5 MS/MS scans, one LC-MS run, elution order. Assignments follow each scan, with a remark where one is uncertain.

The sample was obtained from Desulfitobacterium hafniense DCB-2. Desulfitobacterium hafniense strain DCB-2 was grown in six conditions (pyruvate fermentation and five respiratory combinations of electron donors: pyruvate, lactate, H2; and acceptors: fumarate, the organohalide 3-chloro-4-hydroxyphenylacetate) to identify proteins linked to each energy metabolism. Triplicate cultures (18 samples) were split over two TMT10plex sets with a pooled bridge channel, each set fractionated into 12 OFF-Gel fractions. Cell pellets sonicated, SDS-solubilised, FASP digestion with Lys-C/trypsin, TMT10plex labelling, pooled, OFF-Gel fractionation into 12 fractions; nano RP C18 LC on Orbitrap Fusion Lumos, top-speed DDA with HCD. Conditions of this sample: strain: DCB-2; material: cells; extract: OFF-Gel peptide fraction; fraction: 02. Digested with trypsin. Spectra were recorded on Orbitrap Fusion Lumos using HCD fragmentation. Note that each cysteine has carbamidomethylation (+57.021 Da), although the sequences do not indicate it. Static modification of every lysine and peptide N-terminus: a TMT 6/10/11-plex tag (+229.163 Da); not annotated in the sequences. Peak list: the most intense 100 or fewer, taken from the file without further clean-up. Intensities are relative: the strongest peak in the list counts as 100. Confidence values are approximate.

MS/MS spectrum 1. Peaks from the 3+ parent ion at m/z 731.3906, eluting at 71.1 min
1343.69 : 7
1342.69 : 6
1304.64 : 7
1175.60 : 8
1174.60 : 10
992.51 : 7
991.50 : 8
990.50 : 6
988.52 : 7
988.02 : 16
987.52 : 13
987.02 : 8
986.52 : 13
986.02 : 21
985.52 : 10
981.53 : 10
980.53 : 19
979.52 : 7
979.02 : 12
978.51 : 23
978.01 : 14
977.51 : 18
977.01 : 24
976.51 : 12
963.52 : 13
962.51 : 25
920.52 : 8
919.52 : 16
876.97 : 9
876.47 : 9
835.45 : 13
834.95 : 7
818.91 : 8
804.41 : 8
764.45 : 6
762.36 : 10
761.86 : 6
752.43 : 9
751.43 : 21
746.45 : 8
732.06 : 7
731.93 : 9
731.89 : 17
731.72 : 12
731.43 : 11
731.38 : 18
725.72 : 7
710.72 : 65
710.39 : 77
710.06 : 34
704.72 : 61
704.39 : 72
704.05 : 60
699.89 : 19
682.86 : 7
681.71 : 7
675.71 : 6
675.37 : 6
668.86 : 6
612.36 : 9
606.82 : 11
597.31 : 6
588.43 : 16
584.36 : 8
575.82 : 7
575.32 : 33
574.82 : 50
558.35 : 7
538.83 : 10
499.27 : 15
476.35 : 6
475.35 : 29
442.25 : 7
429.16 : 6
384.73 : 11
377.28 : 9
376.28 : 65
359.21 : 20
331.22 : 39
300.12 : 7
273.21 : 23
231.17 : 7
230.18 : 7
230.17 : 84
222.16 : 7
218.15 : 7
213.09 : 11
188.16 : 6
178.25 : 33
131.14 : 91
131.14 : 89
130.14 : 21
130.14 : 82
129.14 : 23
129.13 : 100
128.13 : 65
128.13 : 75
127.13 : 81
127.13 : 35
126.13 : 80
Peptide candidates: unknown

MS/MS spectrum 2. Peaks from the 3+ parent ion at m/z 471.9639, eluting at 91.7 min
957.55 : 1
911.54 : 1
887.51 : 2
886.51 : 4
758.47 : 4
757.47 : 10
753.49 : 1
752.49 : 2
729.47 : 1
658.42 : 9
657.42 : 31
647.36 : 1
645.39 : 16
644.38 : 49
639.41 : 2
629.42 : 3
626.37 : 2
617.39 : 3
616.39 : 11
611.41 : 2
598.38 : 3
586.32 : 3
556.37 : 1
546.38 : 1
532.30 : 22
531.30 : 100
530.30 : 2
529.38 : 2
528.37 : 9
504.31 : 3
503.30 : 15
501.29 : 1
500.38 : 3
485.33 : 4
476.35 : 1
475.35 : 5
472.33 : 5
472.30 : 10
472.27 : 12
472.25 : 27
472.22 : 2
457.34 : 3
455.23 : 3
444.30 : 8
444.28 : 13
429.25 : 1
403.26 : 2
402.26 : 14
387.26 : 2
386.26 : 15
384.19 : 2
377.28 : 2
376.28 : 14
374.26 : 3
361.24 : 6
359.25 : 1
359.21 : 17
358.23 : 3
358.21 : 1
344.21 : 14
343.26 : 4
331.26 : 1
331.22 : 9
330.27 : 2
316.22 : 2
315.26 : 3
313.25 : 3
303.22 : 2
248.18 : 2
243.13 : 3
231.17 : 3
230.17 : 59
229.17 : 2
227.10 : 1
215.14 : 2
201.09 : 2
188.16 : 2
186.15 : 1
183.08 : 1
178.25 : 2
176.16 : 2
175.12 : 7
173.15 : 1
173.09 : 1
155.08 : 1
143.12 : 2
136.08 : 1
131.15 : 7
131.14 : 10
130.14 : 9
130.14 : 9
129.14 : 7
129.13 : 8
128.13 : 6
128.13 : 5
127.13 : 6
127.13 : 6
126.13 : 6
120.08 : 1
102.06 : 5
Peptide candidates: unassigned

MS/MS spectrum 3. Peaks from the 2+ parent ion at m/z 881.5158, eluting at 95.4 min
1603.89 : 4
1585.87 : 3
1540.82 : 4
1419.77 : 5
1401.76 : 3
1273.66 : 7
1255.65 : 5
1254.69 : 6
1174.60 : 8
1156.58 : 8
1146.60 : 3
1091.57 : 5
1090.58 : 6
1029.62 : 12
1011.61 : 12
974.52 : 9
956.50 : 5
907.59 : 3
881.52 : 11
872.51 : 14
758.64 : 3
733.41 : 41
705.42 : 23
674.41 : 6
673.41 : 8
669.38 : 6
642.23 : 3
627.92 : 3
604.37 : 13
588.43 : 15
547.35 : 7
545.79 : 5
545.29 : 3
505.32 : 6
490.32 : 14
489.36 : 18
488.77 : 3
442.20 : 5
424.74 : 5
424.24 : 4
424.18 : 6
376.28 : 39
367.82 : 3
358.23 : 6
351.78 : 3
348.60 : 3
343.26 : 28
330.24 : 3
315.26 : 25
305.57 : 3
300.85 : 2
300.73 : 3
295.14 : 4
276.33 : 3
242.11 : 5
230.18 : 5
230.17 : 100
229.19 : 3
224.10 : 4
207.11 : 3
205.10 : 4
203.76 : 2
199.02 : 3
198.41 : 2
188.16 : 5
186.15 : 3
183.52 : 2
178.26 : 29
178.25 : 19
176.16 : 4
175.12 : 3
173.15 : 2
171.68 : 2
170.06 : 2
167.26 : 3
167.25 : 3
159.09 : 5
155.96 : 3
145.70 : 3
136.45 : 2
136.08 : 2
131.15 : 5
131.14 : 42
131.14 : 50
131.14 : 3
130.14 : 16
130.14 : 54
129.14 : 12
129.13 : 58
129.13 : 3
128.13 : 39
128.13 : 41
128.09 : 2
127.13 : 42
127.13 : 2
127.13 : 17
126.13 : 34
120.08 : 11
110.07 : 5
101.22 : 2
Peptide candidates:
1. IFGGEP(+15.99)QAEVLK | moderate, 75%
Peak assignments:
- 230.17: tag ion
- 129.13: reporter
- 130.14: reporter
- 131.14: reporter
- 127.13: reporter
- 131.14: reporter
- 733.41: b5
- 128.13: reporter
- 128.13: reporter
- 376.28: y1
- 126.13: reporter
- 343.26: b1
- 315.26: a1
- 705.42: a5
- 489.36: y2
- 127.13: reporter
- 130.14: reporter
- 588.43: y3
- 490.32: b2
- 872.51: p-H2O++
- 604.37: b4
- 129.14: reporter
- 1011.61: y7-H2O
- 1029.62: y7
- 120.08: imm. F
- 881.52: p++
- 974.52: b7
- 1156.58: b9-H2O
- 1174.60: b9
- 547.35: b3
- 1273.66: b10
- 1254.69: y10-H2O
- 1419.77: y11
- 956.50: b7-H2O
- 442.20: internal-EP(+15.99)QA
- 242.11: internal-P(+15.99)Q
- 131.15: reporter
- 1255.65: b10-H2O
- 205.10: internal-FG
- 1401.76: y11-H2O
- 1146.60: a9
- 129.13: reporter
- 131.14: reporter
- 127.13: reporter

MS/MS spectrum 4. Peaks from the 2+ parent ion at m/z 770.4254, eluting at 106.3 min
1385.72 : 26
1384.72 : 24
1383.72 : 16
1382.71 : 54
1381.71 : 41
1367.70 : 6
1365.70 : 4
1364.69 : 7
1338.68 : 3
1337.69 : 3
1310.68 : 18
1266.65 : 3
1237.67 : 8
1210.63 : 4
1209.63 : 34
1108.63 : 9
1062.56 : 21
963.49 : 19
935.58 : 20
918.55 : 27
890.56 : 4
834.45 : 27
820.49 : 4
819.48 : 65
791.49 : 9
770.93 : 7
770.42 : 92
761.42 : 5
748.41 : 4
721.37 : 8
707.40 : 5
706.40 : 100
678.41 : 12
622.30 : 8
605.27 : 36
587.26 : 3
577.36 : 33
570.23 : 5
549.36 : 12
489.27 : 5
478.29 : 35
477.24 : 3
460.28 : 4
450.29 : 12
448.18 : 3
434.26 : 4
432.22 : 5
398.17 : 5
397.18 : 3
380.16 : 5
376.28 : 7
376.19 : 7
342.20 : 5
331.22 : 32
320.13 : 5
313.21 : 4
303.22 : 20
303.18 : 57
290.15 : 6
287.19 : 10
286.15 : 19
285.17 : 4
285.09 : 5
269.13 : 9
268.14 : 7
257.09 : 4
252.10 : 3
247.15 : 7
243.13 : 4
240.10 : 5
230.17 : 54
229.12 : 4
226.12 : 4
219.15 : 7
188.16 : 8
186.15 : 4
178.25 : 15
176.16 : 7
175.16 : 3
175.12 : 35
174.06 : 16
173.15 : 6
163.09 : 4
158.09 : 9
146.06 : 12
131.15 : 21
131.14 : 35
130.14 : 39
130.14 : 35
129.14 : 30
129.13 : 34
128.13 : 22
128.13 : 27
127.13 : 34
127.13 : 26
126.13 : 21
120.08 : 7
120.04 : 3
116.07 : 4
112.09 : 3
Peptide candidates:
1. TFVELVW(+3.99)EQR | strong, 90%
Protein: Cysteine-rich domain-containing protein (Dhaf_2911, B8FYL1)
Peak assignments:
- 706.40: b4
- 770.42: p++
- 819.48: b5
- 303.18: y2
- 230.17: tag ion
- 130.14: reporter
- 605.27: y4-NH3
- 175.12: y1
- 478.29: b2
- 130.14: reporter
- 131.14: reporter
- 1209.63: y9
- 127.13: reporter
- 129.13: reporter
- 577.36: b3
- 331.22: b1
- 129.14: reporter
- 128.13: reporter
- 834.45: y6
- 918.55: b6
- 127.13: reporter
- 128.13: reporter
- 131.15: reporter
- 126.13: reporter
- 1062.56: y8
- 303.22: a1
- 286.15: y2-NH3
- 963.49: y7
- 450.29: a2
- 678.41: a4
- 549.36: a3
- 158.09: y1-NH3
- 791.49: a5
- 1108.63: b7
- 1237.67: b8
- 721.37: y5
- 622.30: y4
- 376.19: internal-FVE
- 770.93: p++ isotope
- 247.15: internal-FV
- 120.08: imm. F
- 219.15: internal-FV-CO
- 290.15: internal-VW(+3.99)
- 707.40: b4 isotope
- 342.20: internal-VEL
- 320.13: internal-W(+3.99)E
- 432.22: y3
- 761.42: p-H2O++
- 489.27: internal-FVEL
- 229.12: internal-VE
- 243.13: internal-EL
- 1210.63: y9 isotope
- 460.28: b2-H2O
- 820.49: b5 isotope
- 285.17: y2-H2O
- 890.56: a6
- 448.18: internal-W(+3.99)EQ
- 112.09: imm. R-NH3

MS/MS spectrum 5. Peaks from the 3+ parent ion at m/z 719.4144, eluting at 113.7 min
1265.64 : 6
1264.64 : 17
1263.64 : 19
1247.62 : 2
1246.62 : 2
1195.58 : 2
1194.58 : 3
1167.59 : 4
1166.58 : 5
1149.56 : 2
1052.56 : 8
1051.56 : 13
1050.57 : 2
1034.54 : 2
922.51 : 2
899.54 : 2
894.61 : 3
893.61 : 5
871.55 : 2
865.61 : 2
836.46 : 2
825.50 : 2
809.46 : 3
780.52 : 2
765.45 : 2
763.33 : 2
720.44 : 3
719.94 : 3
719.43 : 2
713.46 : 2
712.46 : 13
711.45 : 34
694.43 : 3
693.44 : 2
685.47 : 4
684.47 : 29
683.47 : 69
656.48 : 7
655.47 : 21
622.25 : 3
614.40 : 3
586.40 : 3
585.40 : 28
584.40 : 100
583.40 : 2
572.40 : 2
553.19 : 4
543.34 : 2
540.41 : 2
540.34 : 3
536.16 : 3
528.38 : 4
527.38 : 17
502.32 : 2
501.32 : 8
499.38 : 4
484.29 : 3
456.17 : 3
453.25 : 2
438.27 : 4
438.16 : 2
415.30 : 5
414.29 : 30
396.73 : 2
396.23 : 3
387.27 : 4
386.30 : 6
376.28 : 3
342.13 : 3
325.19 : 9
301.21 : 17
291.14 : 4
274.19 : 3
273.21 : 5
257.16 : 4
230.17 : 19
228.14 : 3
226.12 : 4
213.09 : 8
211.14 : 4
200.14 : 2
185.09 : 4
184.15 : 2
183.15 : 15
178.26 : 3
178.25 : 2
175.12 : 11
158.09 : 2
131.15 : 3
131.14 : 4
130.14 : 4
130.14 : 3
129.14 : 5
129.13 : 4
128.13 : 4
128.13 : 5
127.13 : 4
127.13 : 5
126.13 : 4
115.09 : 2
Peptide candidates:
1. ALIGVPIPDEN(-17.03)NPINIVR | moderate, 70%
Peak assignments:
- 584.40: b4
- 683.47: b5
- 711.45: y6
- 414.29: b2
- 684.47: b5 isotope
- 585.40: b4 isotope
- 655.47: a5
- 1263.64: y11
- 230.17: tag ion
- 527.38: b3
- 301.21: b1
- 1264.64: y11 isotope
- 183.15: internal-PI-CO
- 712.46: y6 isotope
- 1051.56: y9
- 175.12: y1
- 325.19: internal-NPI
- 501.32: y4
- 1052.56: y9 isotope
- 213.09: internal-PD
- 656.48: a5 isotope
- 386.30: a2
- 1265.64: y11 2nd isotope
- 129.14: reporter
- 128.13: reporter
- 1166.58: y10
- 415.30: b2 isotope
- 893.61: b7
- 127.13: reporter
- 273.21: a1
- 129.13: reporter
- 685.47: b5 2nd isotope
- 528.38: b3 isotope
- 128.13: reporter
- 185.09: internal-PD-CO
- 127.13: reporter
- 553.19: internal-PDEN(-17.03)N
- 499.38: a3
- 126.13: reporter
- 211.14: internal-PI
- 130.14: reporter
- 387.27: y3
- 1167.59: y10 isotope
- 257.16: y2-NH3
- 438.27: internal-PINI
- 131.14: reporter
- 484.29: y4-NH3
- 274.19: y2
- 131.15: reporter
- 614.40: y5
- 342.13: internal-PDE
- 694.43: y6-NH3
- 130.14: reporter
- 586.40: b4 2nd isotope
- 228.14: internal-IN
- 894.61: b7 isotope
- 184.15: internal-PI-CO isotope
- 922.51: y8
- 1246.62: y11-NH3
- 502.32: y4 isotope
- 200.14: internal-IN-CO
- 780.52: b6
- 713.46: y6 2nd isotope
- 158.09: y1-NH3
- 453.25: y8-NH3++
- 438.16: internal-EN(-17.03)NP
- 1149.56: y10-NH3
- 865.61: a7
- 825.50: y7
- 1247.62: y11-NH3 isotope